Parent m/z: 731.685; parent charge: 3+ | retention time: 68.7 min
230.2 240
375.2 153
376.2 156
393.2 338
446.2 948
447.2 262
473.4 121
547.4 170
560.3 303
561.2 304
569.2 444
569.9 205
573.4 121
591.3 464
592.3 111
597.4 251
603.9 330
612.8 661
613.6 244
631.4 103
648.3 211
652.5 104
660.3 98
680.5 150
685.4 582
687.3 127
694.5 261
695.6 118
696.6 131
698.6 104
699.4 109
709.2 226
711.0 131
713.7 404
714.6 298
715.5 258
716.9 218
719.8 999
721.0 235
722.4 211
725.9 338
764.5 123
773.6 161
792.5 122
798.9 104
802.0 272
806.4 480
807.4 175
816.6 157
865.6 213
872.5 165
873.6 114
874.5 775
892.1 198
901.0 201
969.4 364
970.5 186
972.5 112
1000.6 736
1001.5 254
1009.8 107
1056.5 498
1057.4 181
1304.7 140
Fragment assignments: y3 375.2 | b1 393.2 | y4 446.2 | y4 M+1 447.2 | y5 561.2 | b3-H2O 573.4 | b3 591.3 | b3 M+1 592.3 | y11++ 597.4 | b9-H2O++ 603.9 | b9++ 612.8 | y6 648.3 | b10-H2O++ 685.4 | b10++ 694.5 | precursor-H2O+++ 725.9 | b12-H2O++ 764.5 | b12++ 773.6 | y15++ 802.0 | y8 806.4 | y8 M+1 807.4 | b14-H2O++ 865.6 | b6 872.5 | b6 M+1 873.6 | b14++ 874.5 | y17-H2O++ 892.1 | y17++ or b15-H2O++ 901.0 | y9 969.4 | y9 M+1 970.5 | a7 972.5 | b7 1000.6 | b7 M+1 1001.5 | b17++ 1009.8 | y10 1056.5 | y10 M+1 1057.4
ID: (+229.16)-YPTPPSQHSYASSN(+0.98)AAER - 98%
Modified residues: a TMT 6/10/11-plex tag on the N-terminus and deamidation on N14
Theoretical neutral mass: 2192.0337 Da
Intensity explained: 62%
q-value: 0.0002
Protein's organism: Homo sapiens
Order not shown by the fragments: P2-T3, P4-S6, A11-S12, A16-E17

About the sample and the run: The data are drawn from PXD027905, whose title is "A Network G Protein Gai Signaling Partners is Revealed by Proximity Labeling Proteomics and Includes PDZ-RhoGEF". The sample comes from Homo sapiens. The study used BioID2 proximity labeling in intact cells to find proteins that selectively interact with the GTP-bound (active) form of Gαi1. Biotinylated proteins from cells expressing BioID2-tagged Gαi1 constructs, including a constitutively active mutant, were compared by TMT 10-plex quantitative proteomics. All conditions are multiplexed in one pooled, fractionated sample. Proteins were subjected to digestion with trypsin. Precursors were fragmented using CID; instrument: Orbitrap Fusion. MS2 resolution: low (0.5 m/z tolerance).